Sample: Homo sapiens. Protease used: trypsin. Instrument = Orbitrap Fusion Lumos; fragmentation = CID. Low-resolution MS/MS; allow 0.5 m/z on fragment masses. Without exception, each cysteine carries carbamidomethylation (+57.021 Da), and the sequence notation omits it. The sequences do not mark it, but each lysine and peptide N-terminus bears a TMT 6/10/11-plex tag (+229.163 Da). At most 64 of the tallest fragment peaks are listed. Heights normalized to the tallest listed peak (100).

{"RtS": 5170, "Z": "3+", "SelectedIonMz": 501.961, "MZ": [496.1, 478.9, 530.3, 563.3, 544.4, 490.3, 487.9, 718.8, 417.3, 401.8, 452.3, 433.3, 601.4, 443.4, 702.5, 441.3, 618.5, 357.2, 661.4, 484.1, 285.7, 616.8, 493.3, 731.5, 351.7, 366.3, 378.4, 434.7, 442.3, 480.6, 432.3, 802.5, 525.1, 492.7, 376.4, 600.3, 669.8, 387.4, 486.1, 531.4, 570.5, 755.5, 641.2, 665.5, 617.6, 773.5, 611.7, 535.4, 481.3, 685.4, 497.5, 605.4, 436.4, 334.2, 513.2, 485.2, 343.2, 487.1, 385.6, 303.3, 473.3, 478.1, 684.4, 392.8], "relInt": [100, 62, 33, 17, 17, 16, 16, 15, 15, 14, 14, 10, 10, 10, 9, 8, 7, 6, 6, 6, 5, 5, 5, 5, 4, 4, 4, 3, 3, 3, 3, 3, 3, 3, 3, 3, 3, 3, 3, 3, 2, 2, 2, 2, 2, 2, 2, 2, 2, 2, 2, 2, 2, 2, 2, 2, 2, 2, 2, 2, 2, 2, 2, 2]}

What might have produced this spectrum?
SSLTLATAINQR, confident, 99%

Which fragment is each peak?
351.7 = y6++, 376.4 = a2+, 401.8 = b6++, 417.3 = y3+, 443.4 = b7-H2O++, 452.3 = b7++, 478.9 = b8-H2O++, 487.9 = b8++, 496.1 = precursor-H2O+++, 530.3 = y4+, 531.4 = y4+ isotope, 544.4 = b9++, 601.4 = y5+, 618.5 = b4+, 665.5 = b11++, 702.5 = y6+, 731.5 = b5+, 773.5 = y7+, 802.5 = b6+

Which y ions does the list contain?
y3, y4, y5, y6 and y7.

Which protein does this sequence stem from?
E3 ubiquitin-protein ligase RNF213 (RNF213, Q63HN8), residues 1532 to 1543.

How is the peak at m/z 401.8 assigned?
Peak at m/z 401.8, assigned b6++: the first 6 residues (SSLTLA), charge 2+.

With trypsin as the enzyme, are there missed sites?
None were missed.